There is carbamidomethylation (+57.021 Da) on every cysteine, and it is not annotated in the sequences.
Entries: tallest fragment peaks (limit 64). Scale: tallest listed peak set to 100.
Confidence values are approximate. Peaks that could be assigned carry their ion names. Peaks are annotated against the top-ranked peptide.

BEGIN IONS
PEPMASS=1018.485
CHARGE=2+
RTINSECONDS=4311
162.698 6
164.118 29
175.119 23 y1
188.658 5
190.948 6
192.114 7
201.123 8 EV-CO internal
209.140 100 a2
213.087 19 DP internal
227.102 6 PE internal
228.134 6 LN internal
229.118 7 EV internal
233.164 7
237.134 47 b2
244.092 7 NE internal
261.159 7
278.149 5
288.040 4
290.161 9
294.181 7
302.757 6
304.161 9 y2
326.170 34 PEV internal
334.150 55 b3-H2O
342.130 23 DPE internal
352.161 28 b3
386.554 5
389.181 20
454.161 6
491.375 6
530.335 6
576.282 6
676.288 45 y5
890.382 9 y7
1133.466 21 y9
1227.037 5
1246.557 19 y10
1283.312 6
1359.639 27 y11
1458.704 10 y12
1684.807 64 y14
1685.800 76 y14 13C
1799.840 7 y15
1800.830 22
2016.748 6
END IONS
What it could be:
* HVDPEVLLNEVDENEER: confident
Mods: none
Monoisotopic mass: 2034.9494 Da
Bond coverage: 10 of 16
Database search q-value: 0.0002
Source protein: Iron transport multicopper oxidase FET3 (FET3, P38993)
Protein positions: 598-614
Taxon: Saccharomyces cerevisiae
Cleavage: one end was not made by the enzyme
Order not shown by the fragments: H1-V2, P4-E5, N9-E10, V11-D12, E13-E15

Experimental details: Organism: Saccharomyces cerevisiae. Cells lysed by sonication in ProteaseMAX, reduced, alkylated, trypsin digested, desalted on Oasis HLB. Nano LC C18 (120 min gradient) on Q Exactive HF, DDA top 15. The sample: medium: YPD. Protease used: trypsin. Instrument of acquisition: Q Exactive HF.